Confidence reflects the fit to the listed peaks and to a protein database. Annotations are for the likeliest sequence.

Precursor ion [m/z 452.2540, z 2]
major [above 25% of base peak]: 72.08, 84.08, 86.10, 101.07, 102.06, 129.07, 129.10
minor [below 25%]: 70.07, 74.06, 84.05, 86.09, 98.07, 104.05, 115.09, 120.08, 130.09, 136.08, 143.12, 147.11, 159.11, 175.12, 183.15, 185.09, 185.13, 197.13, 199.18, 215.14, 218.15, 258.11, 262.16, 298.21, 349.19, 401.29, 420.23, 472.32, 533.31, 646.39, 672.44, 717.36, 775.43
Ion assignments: 147.11 [y1]; 218.15 [y2]; 349.19 [y3]; 420.23 [y4]; 533.31 [y5]; 646.39 [y6]; 775.43 [y7]; 129.07 [b2]; 258.11 [b3]; 129.10 [y1-H2O]; 130.09 [y1-NH3]; 101.07 [a2]; 185.13 [int LA]; 298.21 [int LLA]; 84.05 [imm. E-H2O]; 84.08 [imm. K-NH3]; 86.10 [imm. L/I]; 102.06 [imm. E]; 104.05 [imm. M]
Possible sequences:
  GAELLAMAK (99%)
Theoretical neutral mass: 902.4895 Da
Precursor mass error: +4.3 ppm
Backbone bonds with an ion: 7 of 8
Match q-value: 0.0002
Protein: Homoserine dehydrogenase (ANACAC_03242, B0MH05)
Position in protein: 107-115
Species: Anaerostipes caccae
Neutral mass: 902.493 Da
Residues the ladder does not order: G1-A2

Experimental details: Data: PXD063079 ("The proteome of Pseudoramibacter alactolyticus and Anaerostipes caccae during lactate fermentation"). Species listed for the study: Anaerostipes caccae and Pseudoramibacter alactolyticus. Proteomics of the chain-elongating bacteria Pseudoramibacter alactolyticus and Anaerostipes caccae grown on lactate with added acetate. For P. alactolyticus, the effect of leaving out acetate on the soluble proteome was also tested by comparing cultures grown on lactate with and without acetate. Mid-exponential cell pellets lysed by bead beating in deoxycholate/B-PER, TCA precipitation, reduction/alkylation, trypsin digestion, C18 tip cleanup; label-free nanoLC-MS/MS on Q Exactive, C18, positive mode, Top10 DDA. The digest was prepared with trypsin. Fragmentation by HCD; spectra measured on Q Exactive.